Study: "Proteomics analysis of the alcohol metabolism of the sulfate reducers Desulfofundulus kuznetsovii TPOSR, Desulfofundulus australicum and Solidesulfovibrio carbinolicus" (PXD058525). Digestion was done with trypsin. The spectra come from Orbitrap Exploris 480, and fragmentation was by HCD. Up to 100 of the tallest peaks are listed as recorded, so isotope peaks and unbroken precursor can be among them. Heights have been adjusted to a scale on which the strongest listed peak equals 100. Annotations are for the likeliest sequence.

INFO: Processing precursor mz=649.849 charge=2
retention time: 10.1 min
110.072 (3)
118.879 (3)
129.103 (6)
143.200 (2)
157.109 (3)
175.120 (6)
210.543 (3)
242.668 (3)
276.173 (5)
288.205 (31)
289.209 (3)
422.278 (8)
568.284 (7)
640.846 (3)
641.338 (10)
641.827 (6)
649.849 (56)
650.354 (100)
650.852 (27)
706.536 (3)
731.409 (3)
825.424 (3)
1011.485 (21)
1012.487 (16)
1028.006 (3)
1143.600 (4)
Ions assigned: 157.11 y1-H2O, 175.12 y1, 288.21 y2, 289.21 y2+i, 568.28 b6, 640.85 precursor-H2O^2, 641.34 precursor-NH3^2, 649.85 precursor^2, 731.41 y6, 1011.49 b10, 1012.49 b10+i
Rank 1: RPAAGDQTVDLR 0.90
Monoisotopic mass: 1297.6739 Da; Matched intensity: 48%; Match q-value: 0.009; From protein: Haloacid dehalogenase-like hydrolase (C3Y92_20400, A0A4P6HR54); Position in protein: 96-107; Precursor neutral mass: 1297.683 Da